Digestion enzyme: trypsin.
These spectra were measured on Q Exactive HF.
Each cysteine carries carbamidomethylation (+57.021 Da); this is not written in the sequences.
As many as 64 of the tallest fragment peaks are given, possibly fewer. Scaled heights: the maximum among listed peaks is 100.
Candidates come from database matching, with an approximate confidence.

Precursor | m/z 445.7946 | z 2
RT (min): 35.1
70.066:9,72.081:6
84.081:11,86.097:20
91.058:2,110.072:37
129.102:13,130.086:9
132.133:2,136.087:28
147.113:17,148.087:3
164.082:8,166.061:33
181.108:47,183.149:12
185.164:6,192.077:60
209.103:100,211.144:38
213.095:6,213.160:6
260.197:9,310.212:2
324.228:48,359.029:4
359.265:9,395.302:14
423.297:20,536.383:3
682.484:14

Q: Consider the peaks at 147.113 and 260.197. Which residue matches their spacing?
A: The separation is 113.084, consistent with leucine or isoleucine (L/I) at residue mass 113.084.

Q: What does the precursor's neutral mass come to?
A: From (m/z − 1.00728) × 2 we get 889.575 Da.

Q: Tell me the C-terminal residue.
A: Residue: lysine (K).

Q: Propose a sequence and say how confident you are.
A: AHPLLVIK 98%

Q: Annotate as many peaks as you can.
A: y1 +K = 147.113, y2 +I = 260.197, y3 +V = 359.265, y6 +PLL = 682.484, b2 +AH = 209.103, y1-H2O = 129.102, y1-NH3 = 130.086, a2 = 181.108, internal-PL-CO = 183.149, internal-LV-CO = 185.164, internal-PL = 211.144, internal-LV = 213.160, internal-PLL = 324.228, internal-PLLV = 423.297, internal-PLLVI = 536.383, imm. P = 70.066, imm. V = 72.081, imm. K-NH3 = 84.081, imm. L/I = 86.097, imm. H = 110.072

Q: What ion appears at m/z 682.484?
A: You are looking at y6 at m/z 682.484, which corresponds to the last 6 residues (PLLVIK), charge 1+.